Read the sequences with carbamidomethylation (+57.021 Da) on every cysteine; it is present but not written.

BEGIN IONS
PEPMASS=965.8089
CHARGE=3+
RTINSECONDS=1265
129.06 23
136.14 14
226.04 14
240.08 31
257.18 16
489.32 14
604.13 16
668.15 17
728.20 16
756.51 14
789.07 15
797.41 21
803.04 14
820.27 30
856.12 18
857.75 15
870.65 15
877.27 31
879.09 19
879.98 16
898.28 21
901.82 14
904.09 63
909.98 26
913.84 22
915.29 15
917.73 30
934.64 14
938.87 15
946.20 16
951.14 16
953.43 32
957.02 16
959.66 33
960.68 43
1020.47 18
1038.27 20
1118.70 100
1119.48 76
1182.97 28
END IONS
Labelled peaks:
ion	m/z
y20^2+	1118.70
y24^3+	904.09
b17^2+	960.68
precursor-H2O^3+	959.66
y8	877.27
y7	820.27
y21^2+	1182.97
b16^2+	909.98
y16^2+	913.84
b19^2+	1038.27
b8 or y15^2+	856.12
y18^2+	1020.47
b13^2+	728.20
y4	489.32
b3-H2O	226.04
ID: AN(deam)GCQKPVNVDRDSLYTVGPAYSLNR
Estimated probability: 80%
Observed mass: 2894.405 Da

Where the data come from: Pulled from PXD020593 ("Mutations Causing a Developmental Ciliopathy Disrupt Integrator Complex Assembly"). The study covers Drosophila melanogaster and Homo sapiens. The proteins underwent trypsin digestion. Source instrument: Orbitrap Fusion. Low-resolution MS/MS; allow 0.5 m/z on fragment masses.